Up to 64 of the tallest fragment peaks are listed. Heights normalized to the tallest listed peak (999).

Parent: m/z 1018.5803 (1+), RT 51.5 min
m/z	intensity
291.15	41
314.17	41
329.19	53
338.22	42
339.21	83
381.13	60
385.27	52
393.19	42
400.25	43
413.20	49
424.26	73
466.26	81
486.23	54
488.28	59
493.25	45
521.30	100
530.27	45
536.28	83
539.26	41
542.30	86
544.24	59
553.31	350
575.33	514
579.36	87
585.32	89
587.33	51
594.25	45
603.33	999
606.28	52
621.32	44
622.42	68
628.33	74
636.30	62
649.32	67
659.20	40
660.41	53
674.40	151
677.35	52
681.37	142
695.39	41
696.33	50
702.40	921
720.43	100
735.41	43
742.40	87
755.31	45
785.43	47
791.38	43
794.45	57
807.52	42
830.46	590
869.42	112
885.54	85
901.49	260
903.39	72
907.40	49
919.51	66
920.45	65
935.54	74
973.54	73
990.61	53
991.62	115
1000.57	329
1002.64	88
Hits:
  [Gln->pyro-Glu]-QLLQHVQAV [firm, 99%]
Modified residues: cyclisation to pyroglutamate on the N-terminus
Formula: C46H75N13O13
Mass error: +12.1 ppm
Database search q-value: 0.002
Organism: Homo sapiens
Observed mass: 1017.573 Da
Assignments:
b_3 338.22
b_4 466.26
internal-QHVQ 493.25
y_5-NH3 536.28
y_5 553.31
a_5 575.33
b_5-H2O 585.32
b_5 603.33
a_6 674.40
y_6 681.37
b_6 702.40
y_7 794.45
b_7 830.46
b_8 901.49
precursor-H2O 1000.57

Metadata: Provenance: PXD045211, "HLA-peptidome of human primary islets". The sample analysed here came from Homo sapiens. The study asks how interferon-alpha changes the HLA class I peptide repertoire presented by pancreatic beta cells, relevant to type 1 diabetes. This dataset holds the validation arm: HLA-I-bound peptides eluted from untreated primary human islet preparations from two non-diabetic donors, each injected twice. Proteolytic digestion was not part of the sample preparation. Instrument used: timsTOF SCP.